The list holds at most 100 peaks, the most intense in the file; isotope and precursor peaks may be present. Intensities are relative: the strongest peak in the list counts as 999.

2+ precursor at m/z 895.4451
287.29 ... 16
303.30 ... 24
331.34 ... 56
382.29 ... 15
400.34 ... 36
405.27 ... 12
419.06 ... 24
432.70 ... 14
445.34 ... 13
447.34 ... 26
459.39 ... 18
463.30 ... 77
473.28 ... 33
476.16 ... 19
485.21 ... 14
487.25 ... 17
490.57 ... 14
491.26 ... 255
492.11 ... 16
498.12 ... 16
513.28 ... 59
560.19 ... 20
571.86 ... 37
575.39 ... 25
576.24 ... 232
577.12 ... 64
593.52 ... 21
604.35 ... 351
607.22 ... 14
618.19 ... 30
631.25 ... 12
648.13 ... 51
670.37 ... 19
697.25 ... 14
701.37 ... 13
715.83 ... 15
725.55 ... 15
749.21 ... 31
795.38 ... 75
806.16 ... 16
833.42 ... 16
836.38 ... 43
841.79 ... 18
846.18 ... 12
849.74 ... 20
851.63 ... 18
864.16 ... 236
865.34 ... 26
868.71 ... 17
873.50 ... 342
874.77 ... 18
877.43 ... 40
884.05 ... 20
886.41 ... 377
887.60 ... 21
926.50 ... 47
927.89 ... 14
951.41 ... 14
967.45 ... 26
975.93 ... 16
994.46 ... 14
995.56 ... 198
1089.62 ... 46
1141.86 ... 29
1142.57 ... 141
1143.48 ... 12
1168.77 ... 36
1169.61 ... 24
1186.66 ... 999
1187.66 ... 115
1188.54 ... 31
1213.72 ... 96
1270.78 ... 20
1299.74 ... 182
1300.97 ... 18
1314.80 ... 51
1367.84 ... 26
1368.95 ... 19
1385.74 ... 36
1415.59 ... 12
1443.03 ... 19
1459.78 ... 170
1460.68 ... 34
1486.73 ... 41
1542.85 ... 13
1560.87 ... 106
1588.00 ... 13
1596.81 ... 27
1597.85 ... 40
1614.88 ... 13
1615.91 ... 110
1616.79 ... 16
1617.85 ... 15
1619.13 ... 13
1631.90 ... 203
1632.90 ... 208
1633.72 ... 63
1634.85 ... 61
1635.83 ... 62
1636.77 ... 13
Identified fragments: 303.30 [a1]; 331.34 [b1]; 463.30 [a2]; 473.28 [b2-H2O]; 491.26 [b2]; 492.11 [b2+i]; 576.24 [a3]; 604.35 [b3]; 795.38 [y7]; 836.38 [a5]; 864.16 [b5]; 865.34 [b5+i]; 886.41 [precursor-H2O^2]; 926.50 [y8]; 995.56 [b6]; 1089.62 [y9]; 1142.57 [b7]; 1143.48 [b7+i]; 1168.77 [y10-H2O]; 1186.66 [y10]; 1187.66 [y10+i]; 1213.72 [b8]; 1299.74 [y11]; 1314.80 [b9]; 1367.84 [b10-H2O]; 1368.95 [b10-H2O+i]; 1385.74 [b10]; 1459.78 [y12]; 1460.68 [y12+i]; 1486.73 [b11]; 1597.85 [b12-H2O]; 1615.91 [b12]; 1616.79 [b12+i]
Top candidate: (+229.16)-TC(+57.02)LPYMFATATER
P(correct): 99%
Formula: C76[13C]4H125N18[15N]O23S2; Error: +0.8 ppm; Explained intensity: 65%; Bond coverage: 12 of 12; From protein: FZ domain-containing protein (PAPYR_4304, A0ABQ8UK36); Species: Paratrimastix pyriformis; Observed mass: 1788.876 Da; Order not shown by the fragments: none

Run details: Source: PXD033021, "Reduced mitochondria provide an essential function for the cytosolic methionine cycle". The sample material stems from Paratrimastix pyriformis. Peptides were generated by digestion with trypsin. Run on Orbitrap Fusion, fragmented with CID. Fragment tolerance: 0.5 m/z.